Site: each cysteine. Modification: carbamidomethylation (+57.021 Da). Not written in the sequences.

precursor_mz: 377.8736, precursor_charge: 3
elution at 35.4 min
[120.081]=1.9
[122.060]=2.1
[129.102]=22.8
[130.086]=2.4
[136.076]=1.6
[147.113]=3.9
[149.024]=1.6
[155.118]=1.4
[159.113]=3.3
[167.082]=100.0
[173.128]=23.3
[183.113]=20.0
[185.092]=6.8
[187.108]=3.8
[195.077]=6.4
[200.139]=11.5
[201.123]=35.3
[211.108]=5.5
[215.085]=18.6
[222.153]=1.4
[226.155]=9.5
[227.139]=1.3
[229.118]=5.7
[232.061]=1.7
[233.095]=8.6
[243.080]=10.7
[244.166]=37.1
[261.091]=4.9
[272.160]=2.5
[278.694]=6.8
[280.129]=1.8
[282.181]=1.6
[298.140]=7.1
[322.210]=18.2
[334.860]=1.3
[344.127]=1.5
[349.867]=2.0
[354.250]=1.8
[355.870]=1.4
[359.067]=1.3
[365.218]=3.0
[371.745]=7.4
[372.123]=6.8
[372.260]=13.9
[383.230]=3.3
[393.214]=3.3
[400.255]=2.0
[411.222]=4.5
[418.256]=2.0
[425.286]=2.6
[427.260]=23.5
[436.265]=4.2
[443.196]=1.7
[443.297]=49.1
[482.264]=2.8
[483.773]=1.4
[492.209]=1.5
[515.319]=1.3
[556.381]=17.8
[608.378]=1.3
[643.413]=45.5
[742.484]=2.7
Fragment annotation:
147.113 y1
244.166 y2
372.260 y3
443.297 y4
222.153 y4(2+)
556.381 y5
278.694 y5(2+)
643.413 y6
322.210 y6(2+)
742.484 y7
371.745 y7(2+)
436.265 y8(2+)
334.860 y9(3+)
261.091 b2
129.102 y1-H2O
130.086 y1-NH3
226.155 y2-H2O
227.139 y2-NH3
354.250 y3-H2O
425.286 y4-H2O
427.260 y8-H2O(2+)
243.080 b2-H2O
372.123 b3-H2O
233.095 a2
159.113 internal VS-CO
173.128 internal SL-CO
183.113 internal SL-H2O
187.108 internal VS
200.139 internal AK
201.123 internal SL
211.108 internal EV-H2O
229.118 internal EV
272.160 internal SLA
400.255 internal SLAK
Peptide call: EMEVSLAKPK
Assignment confidence: high
Mods: none
Source protein: RAC-alpha serine/threonine-protein kinase (AKT1, P31749)

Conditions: This sample is of Homo sapiens origin. Precursors were fragmented using HCD.